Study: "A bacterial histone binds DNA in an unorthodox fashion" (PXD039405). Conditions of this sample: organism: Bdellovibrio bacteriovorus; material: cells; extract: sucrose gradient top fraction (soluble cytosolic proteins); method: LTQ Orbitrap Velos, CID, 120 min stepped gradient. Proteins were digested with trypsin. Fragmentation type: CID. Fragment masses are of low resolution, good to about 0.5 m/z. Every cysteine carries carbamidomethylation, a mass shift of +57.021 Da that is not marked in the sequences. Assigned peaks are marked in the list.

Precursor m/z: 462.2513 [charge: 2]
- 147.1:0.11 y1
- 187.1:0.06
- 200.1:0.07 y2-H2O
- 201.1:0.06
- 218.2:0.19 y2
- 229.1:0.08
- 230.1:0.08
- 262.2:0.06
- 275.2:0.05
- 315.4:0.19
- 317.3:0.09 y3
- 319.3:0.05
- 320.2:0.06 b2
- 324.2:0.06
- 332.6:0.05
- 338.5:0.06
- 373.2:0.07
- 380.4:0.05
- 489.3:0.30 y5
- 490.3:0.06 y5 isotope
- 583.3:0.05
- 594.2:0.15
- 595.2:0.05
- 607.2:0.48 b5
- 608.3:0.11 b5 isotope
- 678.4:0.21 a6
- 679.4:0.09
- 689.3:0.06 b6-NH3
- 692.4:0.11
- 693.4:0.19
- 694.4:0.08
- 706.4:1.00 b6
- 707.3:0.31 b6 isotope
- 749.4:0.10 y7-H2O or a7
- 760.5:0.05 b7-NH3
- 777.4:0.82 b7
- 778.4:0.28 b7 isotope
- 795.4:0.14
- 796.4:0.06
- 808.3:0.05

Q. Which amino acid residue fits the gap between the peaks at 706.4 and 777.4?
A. A gap of 71.0 fits alanine (A), residue mass 71.0.

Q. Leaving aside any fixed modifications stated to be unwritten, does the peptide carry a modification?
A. The answer is no.

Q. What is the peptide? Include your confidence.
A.
- RYDTAVAK [very high]

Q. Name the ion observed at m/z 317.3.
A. m/z 317.3 represents y3, namely the last 3 residues (VAK), charge 1+.

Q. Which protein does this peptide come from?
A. Uncharacterized protein (B9G79_17195, A0A1Z3NCH7, Bdellovibrio bacteriovorus), residues 331 to 338.

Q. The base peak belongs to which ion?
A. m/z 706.4 is assigned as b6, that is, the first 6 residues (RYDTAV), charge 1+.